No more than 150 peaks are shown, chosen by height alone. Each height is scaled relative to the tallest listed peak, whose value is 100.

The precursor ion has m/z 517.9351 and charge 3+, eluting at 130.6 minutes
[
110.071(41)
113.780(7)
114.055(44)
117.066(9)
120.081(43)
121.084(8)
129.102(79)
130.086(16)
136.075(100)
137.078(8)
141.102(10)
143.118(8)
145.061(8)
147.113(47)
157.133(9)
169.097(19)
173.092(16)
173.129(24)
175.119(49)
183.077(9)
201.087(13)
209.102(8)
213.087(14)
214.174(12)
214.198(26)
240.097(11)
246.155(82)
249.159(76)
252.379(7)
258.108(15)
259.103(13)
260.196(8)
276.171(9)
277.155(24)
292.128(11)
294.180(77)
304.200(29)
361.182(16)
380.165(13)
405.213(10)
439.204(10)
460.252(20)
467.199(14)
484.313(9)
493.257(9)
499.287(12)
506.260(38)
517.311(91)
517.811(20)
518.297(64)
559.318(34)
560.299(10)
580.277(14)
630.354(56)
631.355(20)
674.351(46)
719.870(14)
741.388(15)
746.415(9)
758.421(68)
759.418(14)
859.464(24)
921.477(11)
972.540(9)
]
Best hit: [+42.0106]-ASGNAHIGKPAPDFK (almost certain, 99%)
Intensity explained: 37% | Cleavages seen: 9 of 14 | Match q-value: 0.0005
Marked peaks:
- 110.07: H immonium
- 114.06: b1
- 120.08: F immonium
- 121.08: F immonium 13C
- 129.10: y1-H2O
- 130.09: y1-NH3
- 147.11: y1
- 173.09: a2
- 183.08: b2-H2O
- 201.09: b2
- 240.10: b3-H2O
- 258.11: b3
- 259.10: internal SGN
- 276.17: y2-H2O
- 277.16: y2-NH3
- 294.18: y2
- 380.17: internal GNAH
- 506.26: y4
- 674.35: y6
- 719.87: y14++
- 859.46: y8
- 972.54: y9
Probably co-isolated: LYQAVVDAR, 2+, precursor 517.79. Ions: y1 175.12, y2 246.16, y3 361.18, b3 405.21, y4 460.25, y5 559.32, y6 630.35, y8 921.48

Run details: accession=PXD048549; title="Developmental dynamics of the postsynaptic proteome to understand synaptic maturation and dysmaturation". Species listed for the study: Callithrix jacchus and Mus musculus. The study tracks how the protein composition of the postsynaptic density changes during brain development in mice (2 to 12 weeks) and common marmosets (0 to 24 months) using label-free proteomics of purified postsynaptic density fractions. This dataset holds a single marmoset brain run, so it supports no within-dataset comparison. Digestion was done with trypsin. The peptide ions were fragmented by HCD; the mass spectrometer was Q Exactive HF-X.